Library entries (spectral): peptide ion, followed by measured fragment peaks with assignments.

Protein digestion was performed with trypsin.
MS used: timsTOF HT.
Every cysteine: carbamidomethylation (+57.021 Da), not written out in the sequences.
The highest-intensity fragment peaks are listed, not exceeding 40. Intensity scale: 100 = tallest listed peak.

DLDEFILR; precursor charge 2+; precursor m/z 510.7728
272.160 / 2,
284.123 / 2,
288.201 / 2 "y2",
288.207 / 3,
326.136 / 2 "b3-H2O",
344.147 / 7 "b3",
359.157 / 1,
392.143 / 5 "internal DEF",
401.280 / 3,
401.290 / 4 "y3",
402.289 / 5,
446.195 / 2,
538.231 / 2,
548.355 / 24 "y4",
549.369 / 1,
620.264 / 2 "b5",
652.300 / 3,
659.380 / 3 "y5-H2O",
677.377 / 2,
677.399 / 15 "y5",
678.411 / 4,
774.400 / 2,
774.420 / 3 "y6-H2O",
792.425 / 100 "y6",
915.493 / 1,
915.500 / 2,
916.490 / 1
Reliability: 99%

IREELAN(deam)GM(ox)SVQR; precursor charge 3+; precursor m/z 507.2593
286.662 / 16,
303.178 / 19 "y2",
342.058 / 19,
396.186 / 16,
406.190 / 15,
471.270 / 26 "y4-H2O",
479.915 / 20,
484.237 / 16,
485.925 / 37 "parent-CH4SO^3",
489.280 / 100 "y4",
495.248 / 16,
496.238 / 15,
528.275 / 71 "b4",
528.284 / 60,
603.775 / 23,
613.363 / 36 "a5",
637.317 / 17,
641.357 / 84 "b5",
641.372 / 39,
668.290 / 58,
684.407 / 18 "a6",
712.394 / 90 "b6",
713.418 / 15,
729.427 / 18,
744.362 / 18 "y7-CH4SO",
797.394 / 15,
808.359 / 96 "y7",
809.313 / 16,
810.277 / 12,
827.432 / 18 "b7",
858.387 / 22,
879.398 / 15 "y8",
1437.755 / 58
Reliability: 99%